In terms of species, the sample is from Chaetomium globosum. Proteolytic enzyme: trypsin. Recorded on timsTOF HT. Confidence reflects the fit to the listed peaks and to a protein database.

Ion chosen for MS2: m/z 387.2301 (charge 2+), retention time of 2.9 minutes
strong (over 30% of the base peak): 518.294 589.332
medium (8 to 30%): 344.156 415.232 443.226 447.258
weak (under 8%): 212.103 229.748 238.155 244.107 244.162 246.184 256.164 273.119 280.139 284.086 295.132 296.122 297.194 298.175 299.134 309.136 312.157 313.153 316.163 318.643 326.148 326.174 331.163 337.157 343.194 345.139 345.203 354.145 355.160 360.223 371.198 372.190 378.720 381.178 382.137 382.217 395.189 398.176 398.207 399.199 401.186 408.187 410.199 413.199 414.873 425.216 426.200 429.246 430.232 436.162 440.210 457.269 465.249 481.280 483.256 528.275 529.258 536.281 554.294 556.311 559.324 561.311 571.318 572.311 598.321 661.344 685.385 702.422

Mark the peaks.
589.33 → y6
518.29 → y5
447.26 → y4
344.16 → internal AASN
430.23 → y4-NH3
702.42 → y7
343.19 → y3-NH3
372.19 → internal ASNV
256.16 → b3
273.12 → internal ASN
571.32 → y6-H2O
572.31 → y6-NH3
360.22 → y3
685.39 → y7-NH3
246.18 → y2
378.72 → p-NH3++
528.28 → b6
238.16 → b3-H2O
429.25 → y4-H2O

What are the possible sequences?
ALAASNVK
P(correct): 99%

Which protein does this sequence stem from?
Beta-xylanase (CHGG_00304, Q2HHK0), residues 303 to 310.

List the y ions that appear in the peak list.
y2, y3, y4, y5, y6 and y7.